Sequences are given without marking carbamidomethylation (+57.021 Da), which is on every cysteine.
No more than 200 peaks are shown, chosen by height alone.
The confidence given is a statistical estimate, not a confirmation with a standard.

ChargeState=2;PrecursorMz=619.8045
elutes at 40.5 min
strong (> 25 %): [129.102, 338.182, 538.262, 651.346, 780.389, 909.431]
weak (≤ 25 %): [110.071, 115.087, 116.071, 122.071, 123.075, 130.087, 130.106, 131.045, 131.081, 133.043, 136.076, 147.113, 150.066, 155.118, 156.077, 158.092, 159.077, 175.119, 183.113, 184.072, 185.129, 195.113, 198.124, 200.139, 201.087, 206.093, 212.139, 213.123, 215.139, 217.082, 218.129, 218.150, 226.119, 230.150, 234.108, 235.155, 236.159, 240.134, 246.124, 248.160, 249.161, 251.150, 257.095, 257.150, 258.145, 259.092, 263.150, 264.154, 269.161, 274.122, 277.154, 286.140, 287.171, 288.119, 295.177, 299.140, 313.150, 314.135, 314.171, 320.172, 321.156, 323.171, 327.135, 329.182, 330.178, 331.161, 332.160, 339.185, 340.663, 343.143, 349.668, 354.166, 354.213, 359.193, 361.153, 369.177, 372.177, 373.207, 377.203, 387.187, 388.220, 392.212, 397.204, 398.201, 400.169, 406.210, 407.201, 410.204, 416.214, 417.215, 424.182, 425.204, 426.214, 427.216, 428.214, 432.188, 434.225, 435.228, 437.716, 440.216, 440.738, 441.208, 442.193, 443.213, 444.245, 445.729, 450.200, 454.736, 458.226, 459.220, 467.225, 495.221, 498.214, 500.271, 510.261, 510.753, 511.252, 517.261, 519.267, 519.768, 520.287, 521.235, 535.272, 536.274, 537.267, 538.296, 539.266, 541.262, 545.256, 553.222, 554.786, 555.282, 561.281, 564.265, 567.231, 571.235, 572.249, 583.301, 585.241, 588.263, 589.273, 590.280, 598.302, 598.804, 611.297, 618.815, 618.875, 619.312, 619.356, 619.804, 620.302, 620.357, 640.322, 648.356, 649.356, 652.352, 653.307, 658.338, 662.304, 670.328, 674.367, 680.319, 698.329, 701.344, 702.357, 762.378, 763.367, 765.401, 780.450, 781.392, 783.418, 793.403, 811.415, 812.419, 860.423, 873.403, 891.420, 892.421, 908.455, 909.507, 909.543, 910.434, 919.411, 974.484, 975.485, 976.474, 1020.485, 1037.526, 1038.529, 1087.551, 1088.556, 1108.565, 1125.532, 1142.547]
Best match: (carb)-SAKEEIAEYR 99%
Mods: carbamylation on the N-terminus
Formula: C52H83N15O20
Precursor mass error: +0.5 ppm
Intensity explained: 48%
Backbone bonds with an ion: 9 of 9
Organism: Homo sapiens
Identified fragments: 131.045 b1; 136.076 imm. Y; 158.092 y1-NH3; 175.119 y1; 184.072 b2-H2O; 185.129 internal IA; 200.139 internal AK; 201.087 internal AE; 230.150 internal KE-CO; 240.134 internal KE-H2O; 258.145 internal KE; 259.092 internal EE; 313.150 b3-NH3; 314.171 internal EIA; 320.172 y2-H2O; 321.156 y2-NH3; 329.182 internal AKE; 330.178 b3; 338.182 y2; 339.185 y2 isotope; 354.166 internal EEI-H2O; 369.177 internal KEE-H2O; 372.177 internal EEI; 387.187 internal KEE; 441.208 b4-H2O; 442.193 b4-NH3; 443.213 internal EEIA; 450.200 y3-NH3; 458.226 internal AKEE; 459.220 b4; 467.225 y3; 500.271 internal KEEI; 510.261 y8-H2O++; 510.753 y8-NH3++; 511.252 y8-NH3++ isotope; 519.267 y8++; 519.768 y8++ isotope; 521.235 y4-NH3; 538.262 y4; 539.266 y4 isotope; 554.786 y9++; 555.282 y9++ isotope; 571.235 b5-NH3; 588.263 b5; 611.297 prec-NH3++; 619.804 prec++; 620.302 prec++ isotope; 651.346 y5; 652.352 y5 isotope; 701.344 b6; 762.378 y6-H2O; 763.367 y6-NH3; 780.389 y6; 781.392 y6 isotope; 891.420 y7-H2O; 892.421 y7-H2O isotope; 909.431 y7; 910.434 y7 isotope; 1037.526 y8; 1038.529 y8 isotope; 1108.565 y9

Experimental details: Sample source (organism): Homo sapiens. Experimental condition: clinical group: histologically normal; time: adult; material: spinal cord; extract: basic reversed-phase peptide fractionation; method: basic reversed-phase fractionation, LTQ Orbitrap Elite; fraction: 11. Protein cleavage by trypsin. How were the ions fragmented? By HCD.